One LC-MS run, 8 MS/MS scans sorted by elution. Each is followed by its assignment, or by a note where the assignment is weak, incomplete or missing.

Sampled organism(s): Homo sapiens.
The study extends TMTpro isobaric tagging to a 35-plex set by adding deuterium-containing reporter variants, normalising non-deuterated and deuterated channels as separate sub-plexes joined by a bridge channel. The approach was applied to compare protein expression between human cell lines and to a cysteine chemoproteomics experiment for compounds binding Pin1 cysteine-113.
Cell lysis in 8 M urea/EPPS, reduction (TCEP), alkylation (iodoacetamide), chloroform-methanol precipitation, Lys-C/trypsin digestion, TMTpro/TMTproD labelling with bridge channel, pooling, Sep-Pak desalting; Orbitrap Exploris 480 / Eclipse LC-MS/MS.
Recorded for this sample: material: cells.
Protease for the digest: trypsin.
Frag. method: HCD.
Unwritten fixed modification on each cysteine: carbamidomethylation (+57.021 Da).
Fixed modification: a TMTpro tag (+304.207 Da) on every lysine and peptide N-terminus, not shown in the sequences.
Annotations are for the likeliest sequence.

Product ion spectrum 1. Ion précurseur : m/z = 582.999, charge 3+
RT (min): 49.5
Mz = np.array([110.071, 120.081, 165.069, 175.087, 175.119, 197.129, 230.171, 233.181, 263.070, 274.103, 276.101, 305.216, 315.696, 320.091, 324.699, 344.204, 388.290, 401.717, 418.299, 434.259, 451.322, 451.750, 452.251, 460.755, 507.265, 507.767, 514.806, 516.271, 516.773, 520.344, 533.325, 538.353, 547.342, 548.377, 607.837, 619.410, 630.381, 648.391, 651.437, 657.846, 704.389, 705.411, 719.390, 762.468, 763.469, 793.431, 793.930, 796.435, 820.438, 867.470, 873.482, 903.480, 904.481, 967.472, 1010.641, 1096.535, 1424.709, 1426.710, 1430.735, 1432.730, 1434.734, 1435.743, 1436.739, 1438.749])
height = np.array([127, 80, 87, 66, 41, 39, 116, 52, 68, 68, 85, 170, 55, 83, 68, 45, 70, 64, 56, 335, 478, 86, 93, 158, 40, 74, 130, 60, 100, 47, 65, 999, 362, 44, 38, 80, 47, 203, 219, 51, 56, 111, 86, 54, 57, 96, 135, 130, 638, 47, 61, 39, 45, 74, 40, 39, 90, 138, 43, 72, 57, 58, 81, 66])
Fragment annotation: [(451.32, "y_1"), (538.35, "y_2"), (651.44, "y_3"), (434.26, "b_1"), (547.34, "b_2"), (648.39, "b_3"), (705.41, "b_4"), (820.44, "b_5"), (967.47, "b_6"), (520.34, "y_2-18"), (762.47, "y_4-17"), (630.38, "b_3-18"), (903.48, "b_6-64"), (873.48, "prec^2+"), (263.07, "internal-DM[Oxidation]"), (274.10, "internal-TGD"), (276.10, "internal-M[Oxidation]Q"), (320.09, "internal-GDM[Oxidation]"), (305.22, "intact tag"), (763.47, "y_4-17 13C"), (904.48, "b_6-64 13C")]
Proposed peptide: ELTGDM[Oxidation]QLSK picked at isotope +1
Conf.: 0.90
Bond coverage: 9 of 9
Species: Homo sapiens

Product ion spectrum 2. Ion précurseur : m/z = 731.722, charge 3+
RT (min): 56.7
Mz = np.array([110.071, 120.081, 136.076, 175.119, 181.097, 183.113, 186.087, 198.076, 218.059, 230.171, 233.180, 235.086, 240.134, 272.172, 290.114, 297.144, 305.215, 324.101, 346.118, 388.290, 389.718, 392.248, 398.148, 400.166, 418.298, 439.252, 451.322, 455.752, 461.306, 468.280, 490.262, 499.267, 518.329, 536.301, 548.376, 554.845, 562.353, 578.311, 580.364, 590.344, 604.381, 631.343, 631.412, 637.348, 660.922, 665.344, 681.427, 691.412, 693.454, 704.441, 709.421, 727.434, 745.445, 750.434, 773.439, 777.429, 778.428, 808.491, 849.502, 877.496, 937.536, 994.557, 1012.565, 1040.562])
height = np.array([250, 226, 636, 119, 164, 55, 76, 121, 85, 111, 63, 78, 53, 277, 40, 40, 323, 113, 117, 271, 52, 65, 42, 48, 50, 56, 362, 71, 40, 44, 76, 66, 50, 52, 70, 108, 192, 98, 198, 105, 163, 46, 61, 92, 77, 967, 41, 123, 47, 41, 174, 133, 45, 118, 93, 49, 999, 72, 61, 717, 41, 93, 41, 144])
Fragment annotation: no ion series assigned
Proposed peptide: none found

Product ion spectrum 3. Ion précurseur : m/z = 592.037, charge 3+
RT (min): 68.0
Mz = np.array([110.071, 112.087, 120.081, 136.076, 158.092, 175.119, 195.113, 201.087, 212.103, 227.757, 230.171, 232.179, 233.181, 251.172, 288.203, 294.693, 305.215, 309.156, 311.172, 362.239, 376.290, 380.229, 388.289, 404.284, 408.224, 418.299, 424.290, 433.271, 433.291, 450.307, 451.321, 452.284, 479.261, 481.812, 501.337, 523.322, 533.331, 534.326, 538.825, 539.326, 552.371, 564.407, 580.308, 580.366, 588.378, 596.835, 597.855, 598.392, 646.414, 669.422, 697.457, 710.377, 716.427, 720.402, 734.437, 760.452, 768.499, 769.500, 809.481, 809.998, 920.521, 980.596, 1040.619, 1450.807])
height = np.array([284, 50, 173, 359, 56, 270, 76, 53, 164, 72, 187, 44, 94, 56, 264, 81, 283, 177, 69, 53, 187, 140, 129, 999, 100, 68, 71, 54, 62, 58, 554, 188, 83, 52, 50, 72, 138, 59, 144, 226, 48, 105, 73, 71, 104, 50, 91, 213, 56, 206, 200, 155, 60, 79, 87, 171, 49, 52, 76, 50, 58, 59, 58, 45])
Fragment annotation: [(451.32, "y_1"), (669.42, "y_3"), (768.50, "y_4"), (538.83, "y_7^2+"), (404.28, "b_1"), (501.34, "b_2"), (598.39, "b_3"), (697.46, "b_4"), (376.29, "a_1"), (309.16, "internal-PPN"), (311.17, "internal-PNV"), (408.22, "internal-VPPN"), (479.26, "internal-PPNVA"), (120.08, "F immonium"), (305.22, "intact tag"), (539.33, "y_7^2+ 13C"), (769.50, "y_4 13C")]
Proposed peptide: VPPVPPNVAFK picked at isotope +1
Conf.: 0.99
Bond coverage: 7 of 10
Species: Homo sapiens

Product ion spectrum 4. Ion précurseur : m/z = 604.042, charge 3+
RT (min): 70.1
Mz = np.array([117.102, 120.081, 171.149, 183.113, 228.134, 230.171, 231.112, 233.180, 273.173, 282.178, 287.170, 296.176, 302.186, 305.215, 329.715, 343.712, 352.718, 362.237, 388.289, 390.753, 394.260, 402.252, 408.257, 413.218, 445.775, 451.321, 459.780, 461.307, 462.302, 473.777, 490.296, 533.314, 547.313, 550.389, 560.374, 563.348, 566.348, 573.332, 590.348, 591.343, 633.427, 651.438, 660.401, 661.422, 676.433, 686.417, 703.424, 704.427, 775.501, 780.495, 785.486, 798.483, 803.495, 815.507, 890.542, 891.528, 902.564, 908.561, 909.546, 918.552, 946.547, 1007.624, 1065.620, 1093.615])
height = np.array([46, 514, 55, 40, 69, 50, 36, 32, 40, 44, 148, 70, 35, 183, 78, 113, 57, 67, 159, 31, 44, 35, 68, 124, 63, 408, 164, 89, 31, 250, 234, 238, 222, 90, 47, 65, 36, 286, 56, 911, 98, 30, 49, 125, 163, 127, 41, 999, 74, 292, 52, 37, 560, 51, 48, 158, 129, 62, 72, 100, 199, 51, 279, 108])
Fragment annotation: [(451.32, "y_1"), (550.39, "y_2"), (633.43, "y_3"), (780.50, "y_4"), (390.75, "y_4^2+"), (908.56, "y_5"), (1007.62, "y_6"), (362.24, "b_1"), (490.30, "b_2"), (591.34, "b_3"), (704.43, "b_4"), (803.50, "b_5"), (902.56, "b_6"), (890.54, "y_5-18"), (891.53, "y_5-17"), (445.78, "y_5-18^2+"), (573.33, "b_3-18"), (686.42, "b_4-18"), (785.49, "b_5-18"), (462.30, "a_2"), (563.35, "a_3"), (676.43, "a_4"), (775.50, "a_5"), (183.11, "internal-T[Dehydrated]V"), (228.13, "internal-VQ"), (231.11, "internal-FT[Dehydrated]"), (120.08, "F immonium"), (305.22, "intact tag")]
Proposed peptide: GQTLVVQFT[Dehydrated]VK
Conf.: 0.85
Bond coverage: 10 of 10
Species: Homo sapiens

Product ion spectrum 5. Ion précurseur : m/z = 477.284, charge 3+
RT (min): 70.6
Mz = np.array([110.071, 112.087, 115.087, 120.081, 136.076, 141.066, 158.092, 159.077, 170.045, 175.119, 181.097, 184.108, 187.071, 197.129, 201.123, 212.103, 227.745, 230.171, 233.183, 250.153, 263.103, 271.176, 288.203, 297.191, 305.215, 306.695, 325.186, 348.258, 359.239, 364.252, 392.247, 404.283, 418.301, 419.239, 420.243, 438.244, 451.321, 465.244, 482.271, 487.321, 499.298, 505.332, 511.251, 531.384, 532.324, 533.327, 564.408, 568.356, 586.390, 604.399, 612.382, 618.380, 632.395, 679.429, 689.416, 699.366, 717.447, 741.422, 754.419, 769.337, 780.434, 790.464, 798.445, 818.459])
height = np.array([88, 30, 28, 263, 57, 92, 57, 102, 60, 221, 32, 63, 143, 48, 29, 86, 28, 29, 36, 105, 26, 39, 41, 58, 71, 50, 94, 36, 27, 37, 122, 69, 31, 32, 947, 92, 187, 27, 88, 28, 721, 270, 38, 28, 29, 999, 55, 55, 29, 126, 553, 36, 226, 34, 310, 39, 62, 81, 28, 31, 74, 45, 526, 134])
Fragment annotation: [(175.12, "y_1"), (288.20, "y_2"), (359.24, "y_3"), (499.30, "y_5"), (250.15, "y_5^2+"), (612.38, "y_6"), (306.70, "y_6^2+"), (741.42, "y_7"), (798.45, "y_8"), (420.24, "b_1"), (533.33, "b_2"), (632.40, "b_3"), (689.42, "b_4"), (818.46, "b_5"), (158.09, "y_1-17"), (271.18, "y_2-17"), (482.27, "y_5-17"), (780.43, "y_8-18"), (392.25, "a_1"), (505.33, "a_2"), (604.40, "a_3"), (790.46, "a_5"), (141.07, "internal-GT[Dehydrated]"), (159.08, "internal-GE-28"), (187.07, "internal-GE"), (212.10, "internal-GT[Dehydrated]A"), (325.19, "internal-LGT[Dehydrated]A"), (112.09, "R-17 immonium"), (305.22, "intact tag")]
Proposed peptide: DLVGELGT[Dehydrated]ALR
Conf.: 0.90
Bond coverage: 9 of 10
Species: Homo sapiens

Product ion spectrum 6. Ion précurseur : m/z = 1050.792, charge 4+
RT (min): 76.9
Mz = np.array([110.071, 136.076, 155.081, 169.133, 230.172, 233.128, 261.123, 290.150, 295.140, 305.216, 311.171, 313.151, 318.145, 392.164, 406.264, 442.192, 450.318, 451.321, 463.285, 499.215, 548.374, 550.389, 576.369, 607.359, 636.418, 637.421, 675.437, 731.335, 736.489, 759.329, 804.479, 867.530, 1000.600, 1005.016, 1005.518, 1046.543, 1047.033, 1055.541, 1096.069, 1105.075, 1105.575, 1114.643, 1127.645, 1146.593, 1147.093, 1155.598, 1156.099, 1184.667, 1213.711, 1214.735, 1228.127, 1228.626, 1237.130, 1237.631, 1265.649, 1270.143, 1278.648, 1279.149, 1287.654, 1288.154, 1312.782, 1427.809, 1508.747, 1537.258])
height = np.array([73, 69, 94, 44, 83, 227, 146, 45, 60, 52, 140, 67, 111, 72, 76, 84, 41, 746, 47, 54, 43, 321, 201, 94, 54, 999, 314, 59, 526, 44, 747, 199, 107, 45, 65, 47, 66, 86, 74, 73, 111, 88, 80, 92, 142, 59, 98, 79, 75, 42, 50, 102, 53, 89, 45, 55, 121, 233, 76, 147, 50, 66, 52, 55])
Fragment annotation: [(451.32, "y_1"), (550.39, "y_2"), (637.42, "y_3"), (736.49, "y_4"), (867.53, "y_5"), (1127.65, "y_7"), (1184.67, "y_8"), (1096.07, "y_17^2+"), (406.26, "b_1"), (463.29, "b_2"), (576.37, "b_3"), (675.44, "b_4"), (804.48, "b_5"), (1000.60, "b_7"), (1114.64, "b_8"), (1213.71, "b_9"), (1312.78, "b_10"), (1427.81, "b_11"), (1005.02, "b_17^2+"), (1055.54, "b_18^2+"), (1105.08, "b_19^2+"), (1155.60, "b_20^2+"), (1237.13, "b_21^2+"), (1287.65, "b_22^2+"), (1046.54, "b_18-18^2+"), (1047.03, "b_18-17^2+"), (1146.59, "b_20-18^2+"), (1147.09, "b_20-17^2+"), (1228.13, "b_21-18^2+"), (1228.63, "b_21-17^2+"), (1278.65, "b_22-18^2+"), (1279.15, "b_22-17^2+"), (548.37, "a_3"), (155.08, "internal-GP"), (233.13, "internal-PY-28"), (261.12, "internal-PY"), (295.14, "internal-PSQ-18"), (311.17, "internal-PVN"), (313.15, "internal-PSQ"), (318.15, "internal-GPY"), (392.16, "internal-PYM"), (442.19, "internal-PSQE"), (499.22, "internal-PSQEG"), (110.07, "H immonium"), (136.08, "Y immonium"), (305.22, "intact tag"), (1005.52, "b_17^2+ 13C"), (1105.58, "b_19^2+ 13C"), (1156.10, "b_20^2+ 13C"), (1237.63, "b_21^2+ 13C"), (1288.15, "b_22^2+ 13C")]
Proposed peptide: TGLVEPVNVVDNGDGTHTVTYTPSQEGPYMVSVK picked at isotope +1
Conf.: 0.80
Alternatives: TGLVEPVNVVDNGDGTHTVTYTPSQ[Deamidated]EGPYMVSVK [0.15]
A deamidated peptide is hard to tell from a heavier isotope of the unmodified one.
Species: Homo sapiens

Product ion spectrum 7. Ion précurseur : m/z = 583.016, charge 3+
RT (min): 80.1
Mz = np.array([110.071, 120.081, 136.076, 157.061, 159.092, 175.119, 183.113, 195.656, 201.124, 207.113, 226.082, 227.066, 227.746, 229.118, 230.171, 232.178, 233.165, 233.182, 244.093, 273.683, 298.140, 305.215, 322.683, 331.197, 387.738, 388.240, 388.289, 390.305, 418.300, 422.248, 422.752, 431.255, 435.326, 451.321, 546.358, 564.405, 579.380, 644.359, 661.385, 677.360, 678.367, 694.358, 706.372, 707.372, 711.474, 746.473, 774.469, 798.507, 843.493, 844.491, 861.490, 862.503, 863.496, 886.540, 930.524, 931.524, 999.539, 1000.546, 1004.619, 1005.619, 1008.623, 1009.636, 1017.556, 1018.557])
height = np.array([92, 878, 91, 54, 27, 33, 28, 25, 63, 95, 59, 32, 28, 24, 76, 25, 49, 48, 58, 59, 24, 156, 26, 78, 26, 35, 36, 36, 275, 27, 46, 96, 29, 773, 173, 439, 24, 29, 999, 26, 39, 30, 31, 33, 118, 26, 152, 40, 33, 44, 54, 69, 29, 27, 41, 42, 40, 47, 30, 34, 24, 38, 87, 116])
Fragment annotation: [(451.32, "y_1"), (564.41, "y_2"), (711.47, "y_3"), (798.51, "y_4"), (418.30, "b_1"), (546.36, "b_2"), (661.39, "b_3"), (774.47, "b_4"), (644.36, "b_3-17"), (843.49, "b_5-18"), (930.52, "b_6-18"), (1017.56, "b_7-18"), (390.31, "a_1"), (746.47, "a_4"), (183.11, "internal-LS-18"), (201.12, "internal-LS"), (229.12, "internal-DL"), (244.09, "internal-QD"), (120.08, "F immonium"), (305.22, "intact tag"), (844.49, "b_5-18 13C"), (931.52, "b_6-18 13C"), (1018.56, "b_7-18 13C")]
Proposed peptide: LQDLSSSFLK picked at isotope +1
Conf.: 0.99
Bond coverage: 8 of 9
Species: Homo sapiens

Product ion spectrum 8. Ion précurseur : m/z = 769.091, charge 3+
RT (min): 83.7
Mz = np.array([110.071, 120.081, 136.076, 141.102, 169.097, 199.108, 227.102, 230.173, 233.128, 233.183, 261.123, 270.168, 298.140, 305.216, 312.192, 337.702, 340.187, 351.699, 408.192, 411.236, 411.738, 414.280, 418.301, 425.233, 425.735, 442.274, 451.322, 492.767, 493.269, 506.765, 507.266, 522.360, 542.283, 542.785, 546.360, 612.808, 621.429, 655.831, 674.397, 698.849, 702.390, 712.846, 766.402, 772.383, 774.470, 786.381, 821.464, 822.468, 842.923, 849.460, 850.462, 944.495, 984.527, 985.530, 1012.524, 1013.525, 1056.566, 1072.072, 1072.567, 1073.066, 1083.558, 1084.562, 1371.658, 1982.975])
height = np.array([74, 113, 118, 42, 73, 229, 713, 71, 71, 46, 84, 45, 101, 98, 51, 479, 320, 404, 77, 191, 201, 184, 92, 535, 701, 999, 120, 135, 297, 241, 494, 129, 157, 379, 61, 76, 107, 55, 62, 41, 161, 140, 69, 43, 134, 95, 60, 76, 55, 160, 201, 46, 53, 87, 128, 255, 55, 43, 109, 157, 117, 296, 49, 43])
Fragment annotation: [(451.32, "y_1"), (522.36, "y_2"), (621.43, "y_3"), (766.40, "y_11^2+"), (944.50, "y_14^2+"), (418.30, "b_1"), (546.36, "b_2"), (774.47, "b_4"), (120.08, "F immonium"), (305.22, "intact tag")]
Proposed peptide: LQLDSPEDAEFIVAK plus a sodium ion in place of a proton (+21.982 Da), site not determined
Conf.: 0.40